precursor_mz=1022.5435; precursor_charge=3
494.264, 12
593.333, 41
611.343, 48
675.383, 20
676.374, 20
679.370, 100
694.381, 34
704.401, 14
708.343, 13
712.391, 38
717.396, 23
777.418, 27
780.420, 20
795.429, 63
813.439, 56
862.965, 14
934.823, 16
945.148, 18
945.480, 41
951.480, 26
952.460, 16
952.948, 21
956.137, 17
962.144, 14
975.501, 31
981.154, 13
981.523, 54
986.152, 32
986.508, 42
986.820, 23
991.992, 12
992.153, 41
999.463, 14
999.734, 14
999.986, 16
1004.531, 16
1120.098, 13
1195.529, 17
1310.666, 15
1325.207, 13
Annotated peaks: no assignments
Hits: unidentified

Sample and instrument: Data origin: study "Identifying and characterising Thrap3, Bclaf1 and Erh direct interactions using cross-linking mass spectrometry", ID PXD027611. This one is from Mus musculus. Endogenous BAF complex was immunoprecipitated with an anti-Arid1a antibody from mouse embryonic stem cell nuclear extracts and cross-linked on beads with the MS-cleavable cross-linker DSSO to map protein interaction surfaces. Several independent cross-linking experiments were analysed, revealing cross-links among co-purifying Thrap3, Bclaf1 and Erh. Sample details: strain: mouse embryonic stem cells; material: nuclear extract; treatment: DSSO cross-linking; extract: anti-ARID1A immunoprecipitation, high-pH reversed-phase fractionated. Digestion of the proteins employed trypsin. Instrument: Orbitrap Fusion Lumos, CID.